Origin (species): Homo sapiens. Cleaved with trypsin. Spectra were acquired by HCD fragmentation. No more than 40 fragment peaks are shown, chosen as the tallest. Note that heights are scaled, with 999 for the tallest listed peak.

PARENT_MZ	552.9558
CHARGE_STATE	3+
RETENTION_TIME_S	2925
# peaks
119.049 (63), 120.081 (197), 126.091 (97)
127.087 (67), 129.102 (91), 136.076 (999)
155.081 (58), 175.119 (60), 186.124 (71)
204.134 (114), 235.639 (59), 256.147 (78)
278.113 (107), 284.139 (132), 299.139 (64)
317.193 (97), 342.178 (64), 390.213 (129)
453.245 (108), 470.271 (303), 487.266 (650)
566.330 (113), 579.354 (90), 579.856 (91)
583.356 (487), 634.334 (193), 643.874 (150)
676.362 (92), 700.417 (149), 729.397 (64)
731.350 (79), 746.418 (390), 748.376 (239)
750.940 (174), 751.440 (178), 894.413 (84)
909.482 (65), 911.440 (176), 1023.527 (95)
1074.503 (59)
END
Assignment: [Acetyl]-KGNKLYYNFPWGK - firm, 99%
Modifications: acetylation on the N-terminus
Chemical formula: C81H113N19O19
Calculated mass: 1655.8460 Da
Matched intensity: 77%
Observed mass: 1655.846 Da
Peak labels:
  204.134 y2
  390.213 y3
  487.266 y4
  634.334 y5
  748.376 y6
  911.440 y7
  1074.503 y8
  342.178 b3
  470.271 b4
  235.639 b4²⁺
  583.356 b5
  746.418 b6
  909.482 b7
  1023.527 b8
  129.102 y1-H2O
  186.124 y2-H2O
  731.350 y6-NH3
  894.413 y7-NH3
  453.245 b4-NH3
  566.330 b5-NH3
  729.397 b6-NH3
  278.113 internal YN
  284.139 internal PW
  120.081 imm. F
  136.076 imm. Y